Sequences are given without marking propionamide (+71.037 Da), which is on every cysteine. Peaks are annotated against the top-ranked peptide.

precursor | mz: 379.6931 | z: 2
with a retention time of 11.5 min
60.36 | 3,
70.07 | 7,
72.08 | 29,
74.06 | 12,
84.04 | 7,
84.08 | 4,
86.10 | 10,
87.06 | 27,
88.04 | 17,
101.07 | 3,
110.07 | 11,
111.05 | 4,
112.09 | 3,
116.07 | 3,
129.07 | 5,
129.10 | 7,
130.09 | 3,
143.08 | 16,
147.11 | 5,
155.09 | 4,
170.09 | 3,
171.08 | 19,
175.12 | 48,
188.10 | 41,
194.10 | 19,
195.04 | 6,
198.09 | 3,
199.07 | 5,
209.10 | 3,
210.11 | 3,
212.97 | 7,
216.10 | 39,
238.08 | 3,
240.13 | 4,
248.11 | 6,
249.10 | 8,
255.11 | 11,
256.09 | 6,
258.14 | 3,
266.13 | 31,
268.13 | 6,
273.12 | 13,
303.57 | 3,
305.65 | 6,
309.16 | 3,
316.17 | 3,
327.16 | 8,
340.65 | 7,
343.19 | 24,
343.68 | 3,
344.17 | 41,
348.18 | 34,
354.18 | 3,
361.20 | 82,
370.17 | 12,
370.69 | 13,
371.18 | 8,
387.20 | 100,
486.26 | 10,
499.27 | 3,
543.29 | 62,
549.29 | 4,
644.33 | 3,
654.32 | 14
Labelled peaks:
175.12: y1 +R
387.20: y3 +PD
486.26: y4 +V
543.29: y5 +G
216.10: b2 +NT
273.12: b3 +G
370.17: y3-NH3
198.09: b2-H2O
199.07: b2-NH3
255.11: b3-H2O
256.09: b3-NH3
354.18: b4-H2O
87.06: a1
188.10: a2
370.69: precursor-H2O^2
371.18: precursor-NH3^2
240.13: TGV-H2O internal
258.14: TGV internal
70.07: imm(P)
72.08: imm(V)
74.06: imm(T)
88.04: imm(D)
112.09: imm(R-NH3)
Top candidate: NTGVPDR
Posterior probability: 98%
Mods: none | Precursor mass error: -0.3 ppm | Intensity explained: 52% | Precursor neutral mass: 757.372 Da | Order taken from the database: N1-T2, P5-D6

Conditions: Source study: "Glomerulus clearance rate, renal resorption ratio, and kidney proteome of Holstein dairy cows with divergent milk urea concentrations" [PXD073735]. The origin of the sample is Bos taurus. Experimental condition: strain: German Holstein; material: kidney cortex and medulla; medium: total mixed ration, 15% crude protein. The peptides result from digestion with trypsin. The instrument was Q Exactive HF.